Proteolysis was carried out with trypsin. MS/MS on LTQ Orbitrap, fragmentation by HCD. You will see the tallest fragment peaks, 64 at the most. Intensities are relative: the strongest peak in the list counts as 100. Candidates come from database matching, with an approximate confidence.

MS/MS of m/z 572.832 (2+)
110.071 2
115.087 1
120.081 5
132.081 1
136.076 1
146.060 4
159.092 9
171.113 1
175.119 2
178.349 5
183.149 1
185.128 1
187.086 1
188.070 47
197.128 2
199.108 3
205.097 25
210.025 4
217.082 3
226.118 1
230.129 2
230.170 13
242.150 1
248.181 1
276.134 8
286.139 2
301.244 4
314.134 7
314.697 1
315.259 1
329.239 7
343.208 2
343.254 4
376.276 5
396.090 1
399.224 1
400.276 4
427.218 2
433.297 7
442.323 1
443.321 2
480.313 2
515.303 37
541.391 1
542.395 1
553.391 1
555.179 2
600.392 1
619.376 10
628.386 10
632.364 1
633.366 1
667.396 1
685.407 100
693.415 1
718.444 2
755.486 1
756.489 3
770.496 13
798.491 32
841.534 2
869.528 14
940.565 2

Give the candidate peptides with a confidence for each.
[TMT6plex]-VADIGLAAW (99%)

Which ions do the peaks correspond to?
| m/z | ion |
|---|---|
| 205.10 | y1+ |
| 276.13 | y2+ |
| 329.24 | b1+ |
| 400.28 | b2+ |
| 515.30 | b3+ |
| 628.39 | b4+ |
| 685.41 | b5+ |
| 798.49 | b6+ |
| 869.53 | b7+ |
| 940.57 | b8+ |
| 187.09 | y1-H2O+ |
| 667.40 | b5-H2O+ |
| 301.24 | a1+ |
| 600.39 | a4+ |
| 770.50 | a6+ |
| 841.53 | a7+ |
| 171.11 | internal IG |
| 185.13 | internal LA |
| 242.15 | internal GLA |
| 286.14 | internal DIG |
| 399.22 | internal DIGL |
| 159.09 | imm. W |
| 230.17 | tag ion |

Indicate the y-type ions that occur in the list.
y1 and y2.

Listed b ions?
b1, b2, b3, b4, b5, b6, b7 and b8.

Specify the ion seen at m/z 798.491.
Identity of m/z 798.491: b6+ - the first 6 residues (VADIGL), charge 1+.